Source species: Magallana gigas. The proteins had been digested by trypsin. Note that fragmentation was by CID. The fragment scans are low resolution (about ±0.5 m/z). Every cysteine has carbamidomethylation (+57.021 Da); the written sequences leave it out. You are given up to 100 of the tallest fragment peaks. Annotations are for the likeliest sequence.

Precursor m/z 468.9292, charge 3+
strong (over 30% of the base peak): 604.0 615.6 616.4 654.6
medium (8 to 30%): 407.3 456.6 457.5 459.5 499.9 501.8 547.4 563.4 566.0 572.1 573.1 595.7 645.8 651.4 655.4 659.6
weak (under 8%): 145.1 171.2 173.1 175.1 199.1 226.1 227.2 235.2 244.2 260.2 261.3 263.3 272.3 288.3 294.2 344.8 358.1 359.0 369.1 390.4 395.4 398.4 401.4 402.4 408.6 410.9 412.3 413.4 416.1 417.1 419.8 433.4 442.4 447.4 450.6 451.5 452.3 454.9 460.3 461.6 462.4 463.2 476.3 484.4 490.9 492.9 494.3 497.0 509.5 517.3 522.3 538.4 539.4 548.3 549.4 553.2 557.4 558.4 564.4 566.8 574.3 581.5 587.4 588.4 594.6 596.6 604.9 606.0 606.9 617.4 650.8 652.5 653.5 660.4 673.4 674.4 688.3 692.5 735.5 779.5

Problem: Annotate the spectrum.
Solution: 407.3 [y(3) +LFK] | 522.3 [y(4) +D] | 651.4 [y(5) +E] | 604.0 [y(10)^2+] | 654.6 [y(11)^2+ +T] | 199.1 [b(2) +PT] | 499.9 [b(9)^2+] | 547.4 [y(9)^2+ or b(10)-H2O^2+] | 645.8 [y(11)-NH3^2+ or y(11)-H2O^2+] | 652.5 [y(5) 13C]

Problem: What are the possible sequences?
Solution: PTITVNKEDLFK (99%)

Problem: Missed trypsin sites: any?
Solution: n = 1; after K7.

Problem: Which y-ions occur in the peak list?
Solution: y3, y4, y5, y10 and y11.

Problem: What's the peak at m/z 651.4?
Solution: m/z 651.4 represents y(5), namely the last 5 residues (EDLFK), charge 1+.